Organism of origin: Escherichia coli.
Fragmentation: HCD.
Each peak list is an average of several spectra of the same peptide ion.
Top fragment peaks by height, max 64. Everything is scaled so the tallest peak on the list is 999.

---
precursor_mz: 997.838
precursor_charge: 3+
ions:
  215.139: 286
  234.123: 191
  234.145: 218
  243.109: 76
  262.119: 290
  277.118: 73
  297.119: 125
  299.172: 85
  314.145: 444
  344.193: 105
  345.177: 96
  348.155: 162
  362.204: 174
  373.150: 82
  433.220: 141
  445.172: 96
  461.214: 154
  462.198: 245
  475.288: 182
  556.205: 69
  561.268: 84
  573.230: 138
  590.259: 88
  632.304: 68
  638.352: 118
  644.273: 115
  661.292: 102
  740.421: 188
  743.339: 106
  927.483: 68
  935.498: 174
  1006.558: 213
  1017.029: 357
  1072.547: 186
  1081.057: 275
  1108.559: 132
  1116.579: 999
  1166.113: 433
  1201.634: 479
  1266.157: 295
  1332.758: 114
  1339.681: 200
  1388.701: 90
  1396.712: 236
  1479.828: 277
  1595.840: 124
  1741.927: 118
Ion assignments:
234.145: y2+ +SK
362.204: y3+ +Q
475.288: y4+ +L
638.352: y5+ +Y
1006.558: y9+
1332.758: y12+ +GLR
1479.828: y13+ +F
740.421: y13++
1741.927: y15+ +FD
935.498: y16++ +Q
1017.029: y17++ +Y
1081.057: y18++ +Q
1116.579: y19++ +A
1166.113: y20++ +V
1201.634: y21++ +A
1266.157: y22++ +E
1339.681: y23++ +F
1396.712: y24++ +N
314.145: b3+ +AQN
461.214: b4+ +F
590.259: b5+ +E
661.292: b6+ +A
344.193: y3-H2O+
345.177: y3-NH3+
1072.547: y18-NH3++
297.119: b3-NH3+
573.230: b5-NH3+
644.273: b6-NH3+
743.339: b7-NH3+
433.220: a4+
234.123: internal NF-CO
243.109: internal QN
262.119: internal NF
277.118: internal FE
299.172: internal VAQ
348.155: internal FEA
462.198: internal NFEA
Peptide call: AQNFEAVAQYQFDFGLRPSLAYLQSK
P(correct): 70%
Next best: AQNFEAVAQYQFDFGLRPS[Methyl]VAYLQSK [20%]